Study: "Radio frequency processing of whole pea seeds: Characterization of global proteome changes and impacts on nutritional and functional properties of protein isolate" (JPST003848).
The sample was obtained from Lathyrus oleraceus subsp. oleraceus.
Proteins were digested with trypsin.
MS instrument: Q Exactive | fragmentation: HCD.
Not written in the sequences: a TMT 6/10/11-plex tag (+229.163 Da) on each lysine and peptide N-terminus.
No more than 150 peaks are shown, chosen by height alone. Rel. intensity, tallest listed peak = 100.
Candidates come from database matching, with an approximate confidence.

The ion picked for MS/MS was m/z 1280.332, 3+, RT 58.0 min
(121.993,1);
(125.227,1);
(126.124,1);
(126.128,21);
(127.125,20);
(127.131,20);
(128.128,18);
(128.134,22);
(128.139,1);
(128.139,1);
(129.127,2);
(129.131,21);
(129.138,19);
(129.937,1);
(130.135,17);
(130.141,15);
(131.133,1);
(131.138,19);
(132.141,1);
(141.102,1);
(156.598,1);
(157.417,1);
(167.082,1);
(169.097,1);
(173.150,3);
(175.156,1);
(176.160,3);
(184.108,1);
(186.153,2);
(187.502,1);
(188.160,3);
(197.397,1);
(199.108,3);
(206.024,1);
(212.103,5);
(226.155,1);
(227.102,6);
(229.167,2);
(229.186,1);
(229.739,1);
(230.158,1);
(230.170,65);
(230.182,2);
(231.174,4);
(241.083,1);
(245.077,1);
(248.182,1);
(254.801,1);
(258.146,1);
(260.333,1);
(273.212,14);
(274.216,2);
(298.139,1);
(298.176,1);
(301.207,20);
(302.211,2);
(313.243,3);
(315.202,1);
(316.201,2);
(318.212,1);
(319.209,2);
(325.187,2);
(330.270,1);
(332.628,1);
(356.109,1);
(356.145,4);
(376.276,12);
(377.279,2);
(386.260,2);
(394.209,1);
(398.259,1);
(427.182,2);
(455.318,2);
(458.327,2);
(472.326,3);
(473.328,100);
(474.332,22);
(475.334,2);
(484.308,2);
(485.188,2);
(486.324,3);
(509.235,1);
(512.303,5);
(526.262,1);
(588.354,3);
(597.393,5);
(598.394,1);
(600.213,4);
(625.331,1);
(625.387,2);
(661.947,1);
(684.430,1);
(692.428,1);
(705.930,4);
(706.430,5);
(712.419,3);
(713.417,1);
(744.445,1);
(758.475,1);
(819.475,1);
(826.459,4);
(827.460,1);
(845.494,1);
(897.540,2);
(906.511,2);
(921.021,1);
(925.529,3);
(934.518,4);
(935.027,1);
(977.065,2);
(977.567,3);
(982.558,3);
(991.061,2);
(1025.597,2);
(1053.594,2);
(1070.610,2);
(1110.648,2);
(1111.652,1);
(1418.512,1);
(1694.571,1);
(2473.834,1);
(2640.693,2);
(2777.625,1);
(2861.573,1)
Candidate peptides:
- APNLSNVGAKPESSGIAPEEEDVDETGVDPK | firm, 99%
Modifications: only the fixed ones
Elemental formula: C156[13C]12H271N38[15N]3O60
Intensity explained: 87%
Bonds covered: 17 of 30
Protein match: NAC-A/B domain-containing protein (KIW84_032764, A0A9D4XU61)
Protein's organism: Pisum sativum
Neutral mass: 3837.974 Da
Residues the ladder does not order: P11-G15, A17-E25, G27-V28
Interpreted peaks:
  376.276 y1
  473.328 y2
  588.354 y3
  744.445 y5
  845.494 y6
  301.207 b1
  398.259 b2
  512.303 b3
  625.387 b4
  712.419 b5
  826.459 b6
  925.529 b7
  982.558 b8
  1053.594 b9
  705.930 b10²⁺
  934.518 b15²⁺
  991.061 b16²⁺
  455.318 y2-H2O
  273.212 a1
  484.308 a3
  597.393 a4
  897.540 a7
  1025.597 a9
  141.102 AP-CO internal
  169.097 AP internal
  184.108 PN-CO internal
  199.108 PE-CO internal
  212.103 PN internal
  227.102 PE internal
  245.077 ED internal
  258.146 SGI internal
  298.139 APE internal
  325.187 PNL internal
  356.145 PEE internal
  427.182 APEE internal
  485.188 PEEE internal
  486.324 GAK internal
  526.262 PNLSN internal
  600.213 PEEED internal
  625.331 PNLSNV internal
  230.170 tag ion
  126.124 tag reporter
  126.128 tag reporter
  127.125 tag reporter
  127.131 tag reporter
  128.128 tag reporter
  128.134 tag reporter
  128.139 tag reporter
  128.139 tag reporter
  129.127 tag reporter
  129.131 tag reporter
  129.138 tag reporter
  130.135 tag reporter
  130.141 tag reporter
  131.133 tag reporter
  131.138 tag reporter
  132.141 tag reporter 13C
  231.174 tag ion 13C
  274.216 a1 13C
  302.211 b1 13C
  377.279 y1 13C
  474.332 y2 13C
  475.334 y2 13C2
  598.394 a4 13C
  706.430 b10²⁺ 13C
  713.417 b5 13C
  827.460 b6 13C
  935.027 b15²⁺ 13C